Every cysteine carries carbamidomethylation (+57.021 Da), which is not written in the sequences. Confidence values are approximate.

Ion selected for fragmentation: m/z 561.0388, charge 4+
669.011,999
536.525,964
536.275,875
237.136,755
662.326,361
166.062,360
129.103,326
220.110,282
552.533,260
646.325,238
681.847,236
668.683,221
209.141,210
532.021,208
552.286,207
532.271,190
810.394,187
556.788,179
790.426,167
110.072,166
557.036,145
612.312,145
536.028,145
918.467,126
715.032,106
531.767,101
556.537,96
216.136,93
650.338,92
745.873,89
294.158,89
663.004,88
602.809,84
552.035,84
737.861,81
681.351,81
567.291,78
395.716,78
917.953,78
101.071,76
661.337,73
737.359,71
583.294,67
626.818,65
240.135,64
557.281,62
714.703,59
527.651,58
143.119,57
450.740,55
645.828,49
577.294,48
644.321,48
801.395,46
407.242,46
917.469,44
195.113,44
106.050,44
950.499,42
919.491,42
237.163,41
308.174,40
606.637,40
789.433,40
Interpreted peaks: {"106.050": "y1", "662.326": "y7", "790.426": "y8", "395.716": "y8++", "567.291": "y12++", "602.809": "y13++", "646.325": "y14++", "681.847": "y15++", "745.873": "y16++", "810.394": "y17++", "583.294": "y18+++", "917.953": "y19++", "612.312": "y19+++", "669.011": "y21+++", "714.703": "y22+++", "536.275": "y22++++", "237.136": "b2", "294.158": "b3", "407.242": "b4", "626.818": "b13++", "644.321": "y7-H2O", "450.740": "y9-H2O++", "737.359": "y16-NH3++", "801.395": "y17-H2O++", "209.141": "a2", "556.537": "prec-H2O++++", "556.788": "prec-NH3++++", "216.136": "internal-SK", "308.174": "internal-HGL", "101.071": "Imm-Q", "110.072": "Imm-H", "536.525": "y22++++ isotope", "557.036": "prec-NH3++++ isotope", "557.281": "prec-NH3++++ 2nd isotope", "715.032": "y22+++ isotope", "737.861": "y16-NH3++ isotope", "918.467": "y19++ isotope"}
Rank 1: VHGLSKEQASASGAQKGRTQGGS
Estimated probability: 0.99
Next best: n/a
Calculated monoisotopic mass: 2240.1258 Da; Mass error: +0.1 ppm; Matched intensity: 69%; Bonds covered: 15 of 22; From protein: Semenogelin-2 (SEMG2, Q02383); Protein positions: 168-190; Peptide ends: one end was not made by the enzyme

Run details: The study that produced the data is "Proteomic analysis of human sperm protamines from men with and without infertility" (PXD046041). Source species: Homo sapiens. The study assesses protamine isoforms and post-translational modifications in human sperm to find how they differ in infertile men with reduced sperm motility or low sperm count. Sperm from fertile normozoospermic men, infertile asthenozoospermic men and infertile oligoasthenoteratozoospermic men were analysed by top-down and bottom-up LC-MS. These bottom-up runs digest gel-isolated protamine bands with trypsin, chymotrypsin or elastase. Experimental condition: material: sperm; extract: acid-extracted protamines, gel bands of protamine 1 and 2. The proteins had been digested by chymotrypsin. The instrument was Orbitrap Fusion Lumos.